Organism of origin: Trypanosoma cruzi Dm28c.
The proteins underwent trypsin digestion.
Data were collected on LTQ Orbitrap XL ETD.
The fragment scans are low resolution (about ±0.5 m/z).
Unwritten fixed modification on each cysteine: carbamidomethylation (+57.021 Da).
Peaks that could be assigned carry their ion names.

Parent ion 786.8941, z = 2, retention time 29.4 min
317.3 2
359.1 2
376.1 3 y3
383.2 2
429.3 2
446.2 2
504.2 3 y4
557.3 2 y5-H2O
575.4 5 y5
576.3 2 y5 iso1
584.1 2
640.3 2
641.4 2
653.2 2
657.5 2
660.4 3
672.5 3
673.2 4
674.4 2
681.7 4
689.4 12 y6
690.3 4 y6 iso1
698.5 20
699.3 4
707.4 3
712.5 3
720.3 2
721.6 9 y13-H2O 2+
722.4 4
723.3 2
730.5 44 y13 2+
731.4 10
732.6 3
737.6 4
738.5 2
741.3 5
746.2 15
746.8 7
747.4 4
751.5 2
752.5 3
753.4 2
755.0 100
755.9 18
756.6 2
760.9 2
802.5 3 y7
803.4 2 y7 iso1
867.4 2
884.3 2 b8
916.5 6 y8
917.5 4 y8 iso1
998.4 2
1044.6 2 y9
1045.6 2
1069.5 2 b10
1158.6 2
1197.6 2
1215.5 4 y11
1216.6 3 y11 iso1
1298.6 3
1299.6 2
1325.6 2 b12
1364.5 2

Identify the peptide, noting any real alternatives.
IPM(+15.99)GNQNLNAQQTK (99%)

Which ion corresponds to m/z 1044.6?
Peak at m/z 1044.6, assigned y9: the last 9 residues (QNLNAQQTK), charge 1+.